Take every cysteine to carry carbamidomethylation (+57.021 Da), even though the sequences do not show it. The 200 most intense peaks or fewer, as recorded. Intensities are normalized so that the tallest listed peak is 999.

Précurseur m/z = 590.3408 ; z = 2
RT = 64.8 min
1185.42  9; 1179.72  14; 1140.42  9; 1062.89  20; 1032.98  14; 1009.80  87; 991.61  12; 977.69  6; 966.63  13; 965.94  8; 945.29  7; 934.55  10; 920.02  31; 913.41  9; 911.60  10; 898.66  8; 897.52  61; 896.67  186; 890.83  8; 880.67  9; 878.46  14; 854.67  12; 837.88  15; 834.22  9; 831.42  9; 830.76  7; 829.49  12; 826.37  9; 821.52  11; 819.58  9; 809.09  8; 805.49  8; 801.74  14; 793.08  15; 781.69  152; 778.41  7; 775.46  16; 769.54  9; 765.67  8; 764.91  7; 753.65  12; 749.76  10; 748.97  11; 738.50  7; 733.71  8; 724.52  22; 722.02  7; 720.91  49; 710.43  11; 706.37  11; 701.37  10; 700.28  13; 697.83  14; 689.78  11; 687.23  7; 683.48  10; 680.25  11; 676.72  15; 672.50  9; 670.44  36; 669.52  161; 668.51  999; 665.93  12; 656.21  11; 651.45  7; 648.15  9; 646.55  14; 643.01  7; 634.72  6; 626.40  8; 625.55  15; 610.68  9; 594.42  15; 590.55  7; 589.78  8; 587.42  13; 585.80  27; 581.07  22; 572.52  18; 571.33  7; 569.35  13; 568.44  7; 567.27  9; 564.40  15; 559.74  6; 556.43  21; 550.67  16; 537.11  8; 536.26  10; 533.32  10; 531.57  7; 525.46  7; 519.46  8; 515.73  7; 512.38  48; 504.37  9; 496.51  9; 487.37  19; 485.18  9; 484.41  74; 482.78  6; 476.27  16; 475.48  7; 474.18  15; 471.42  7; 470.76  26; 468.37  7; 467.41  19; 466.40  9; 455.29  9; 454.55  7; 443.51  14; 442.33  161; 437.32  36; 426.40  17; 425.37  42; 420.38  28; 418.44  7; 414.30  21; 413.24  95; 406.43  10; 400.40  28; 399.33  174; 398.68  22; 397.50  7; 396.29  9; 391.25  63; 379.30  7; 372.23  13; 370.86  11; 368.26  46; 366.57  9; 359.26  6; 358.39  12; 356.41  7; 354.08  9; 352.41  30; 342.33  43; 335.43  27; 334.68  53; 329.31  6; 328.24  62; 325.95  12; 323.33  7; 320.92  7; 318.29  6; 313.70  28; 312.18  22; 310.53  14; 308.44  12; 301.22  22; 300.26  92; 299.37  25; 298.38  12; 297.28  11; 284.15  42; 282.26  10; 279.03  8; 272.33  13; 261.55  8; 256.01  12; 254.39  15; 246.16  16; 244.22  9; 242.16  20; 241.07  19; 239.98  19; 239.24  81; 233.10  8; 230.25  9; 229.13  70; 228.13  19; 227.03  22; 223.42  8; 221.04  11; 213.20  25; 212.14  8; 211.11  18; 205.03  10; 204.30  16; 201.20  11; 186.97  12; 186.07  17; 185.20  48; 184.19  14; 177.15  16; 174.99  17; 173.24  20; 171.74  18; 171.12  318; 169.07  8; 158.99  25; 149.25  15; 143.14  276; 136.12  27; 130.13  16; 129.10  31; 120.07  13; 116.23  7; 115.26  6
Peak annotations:
* 143.14 = a2
* 171.12 = b2
* 284.15 = b3
* 328.24 = y3-17
* 399.33 = b4
* 400.40 = b4 iso1
* 425.37 = y4-17
* 442.33 = y4
* 443.51 = y4 iso1
* 484.41 = a5
* 512.38 = b5
* 668.51 = y6
* 669.52 = y6 iso1
* 781.69 = y7
* 896.67 = y8
* 897.52 = y8 iso1
* 1009.80 = y9
Candidates, best first:
1. AVLDLPEPVAR (99%)
Mass error: +1.0 ppm
Explained intensity: 50%
Cleavages seen: 5 of 10
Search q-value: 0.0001
Neutral mass: 1178.667 Da
Order not fixed by the main ion series: A1-V2, P6-E7, P8-R11

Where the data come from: Origin (species): Methylorubrum extorquens PA1. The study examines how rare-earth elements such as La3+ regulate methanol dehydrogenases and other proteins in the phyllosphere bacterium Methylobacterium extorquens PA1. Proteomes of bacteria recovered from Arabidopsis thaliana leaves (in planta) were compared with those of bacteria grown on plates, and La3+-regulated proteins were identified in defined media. The sample: strain: PA1; material: bacterial cells. Cleavage enzyme: trypsin. Instrument = Orbitrap Fusion; fragmentation = HCD. Fragments were measured at unit resolution, so match them within 0.5 m/z.